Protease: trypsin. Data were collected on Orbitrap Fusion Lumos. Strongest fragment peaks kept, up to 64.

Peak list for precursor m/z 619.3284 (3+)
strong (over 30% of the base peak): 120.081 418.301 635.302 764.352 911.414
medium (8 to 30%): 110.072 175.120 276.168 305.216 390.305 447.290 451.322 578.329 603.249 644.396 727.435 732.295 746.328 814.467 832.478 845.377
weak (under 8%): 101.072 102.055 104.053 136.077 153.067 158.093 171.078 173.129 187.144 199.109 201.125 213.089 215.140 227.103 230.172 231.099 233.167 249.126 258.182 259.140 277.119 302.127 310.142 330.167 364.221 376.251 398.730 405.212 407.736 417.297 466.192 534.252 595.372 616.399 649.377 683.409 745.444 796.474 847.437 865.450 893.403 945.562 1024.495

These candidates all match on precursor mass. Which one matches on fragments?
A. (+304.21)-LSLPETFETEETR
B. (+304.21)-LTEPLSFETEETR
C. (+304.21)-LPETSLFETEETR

Best fit: C

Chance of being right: 0.99
Fragment ions: y1 +R (175.120); y2 +T (276.168); y3 +E (405.212); y4 +E (534.252); y5 +T (635.302); y6 +E (764.352); y7 +F (911.414); y8 +L (1024.495); b1 +(+304.21)-L (418.301); b3 +PE (644.396); b4 +T (745.444); b5 +S (832.478); b6 +L (945.562); y1-NH3 (158.093); y2-NH3 (259.140); y6-H2O (746.328); y7-H2O (893.403); b4-H2O (727.435); b5-H2O (814.467); a1 (390.305); a3 (616.399); int. SL-CO (173.129); int. PE-CO (199.109); int. SL (201.125); int. ET-H2O (213.089); int. PE (227.103); int. ET (231.099); int. FE-CO (249.126); int. FE (277.119); imm(E) (102.055); imm(F) (120.081); whole tag (305.216)